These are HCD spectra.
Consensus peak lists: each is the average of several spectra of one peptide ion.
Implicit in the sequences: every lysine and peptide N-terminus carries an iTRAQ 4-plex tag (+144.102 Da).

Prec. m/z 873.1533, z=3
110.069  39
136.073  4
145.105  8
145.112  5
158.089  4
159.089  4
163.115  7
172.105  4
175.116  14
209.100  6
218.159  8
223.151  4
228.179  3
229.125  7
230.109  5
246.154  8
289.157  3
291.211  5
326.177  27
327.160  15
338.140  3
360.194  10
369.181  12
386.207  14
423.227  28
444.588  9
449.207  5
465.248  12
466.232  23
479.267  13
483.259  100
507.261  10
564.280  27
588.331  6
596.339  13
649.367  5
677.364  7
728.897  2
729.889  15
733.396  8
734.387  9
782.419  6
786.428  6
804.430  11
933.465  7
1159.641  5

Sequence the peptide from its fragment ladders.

Precursor m/z 873.1533, charge 3+, neutral mass 2616.438 Da.

y fragments, read from the C-terminus, starting with one water and one proton (19.018):
y1 175.116: +156.098 = R
y? 289.157: +114.041 = tentatively N, or G + G
y? 386.207: +97.050 = P
y? 483.259: +97.052 = P
y? 596.339: +113.080 = L/I
y? 733.396: +137.057 = H
y? 804.430: +71.034 = A
y? 933.465: +129.035 = E
y? 1159.641: +226.176 = tentatively L/I + L/I
The whole peptide (MH+) lies 1457.80 above the last y ion, matching unidentified residues

From the N-terminus, the b series, with one proton (1.007) as its origin:
b1 246.154: +245.147 = T with the terminal +144.10
b2 360.194: +114.040 = N
b3 507.261: +147.067 = F
b4 564.280: +57.019 = G
b5 677.364: +113.084 = L/I
b6 734.387: +57.023 = G

Joining the ladders at b 734.387 and y 1159.641: 724.42 = unidentified residues

Sequence with mass gaps: TNFGLG[724.42][226.176]EAHLPP[114.041]R. L stands for leucine or isoleucine, which have the same mass.

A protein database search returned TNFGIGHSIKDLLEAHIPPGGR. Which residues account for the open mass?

HSIK[iTRAQ4plex]D accounts for the 724.42 gap (calc. 724.399).
LL accounts for the 226.176 gap (calc. 226.168).
GG accounts for the 114.041 gap (calc. 114.043).
Total: 2616.438 Da calculated, 2616.438 Da from the precursor.

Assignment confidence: 99%
Marked peaks:
  483.259 y5
  110.069 H immonium
  564.280 b4
  466.232 y5-NH3
  729.889 b11^2
  175.116 y1
  386.207 y4
  479.267 a3
  596.339 y6
  369.181 y4-NH3
  804.430 y8
  360.194 b2
  507.261 b3
  734.387 b6
  218.159 a1
  733.396 y7
  246.154 b1
  145.105 tag ion
  677.364 b5
  933.465 y9
  786.428 b12^2
  209.100 int AH
  588.331 int SIKD
  1159.641 y11
  649.367 a5
  158.089 y1-NH3
  338.140 int EAH
  289.157 y3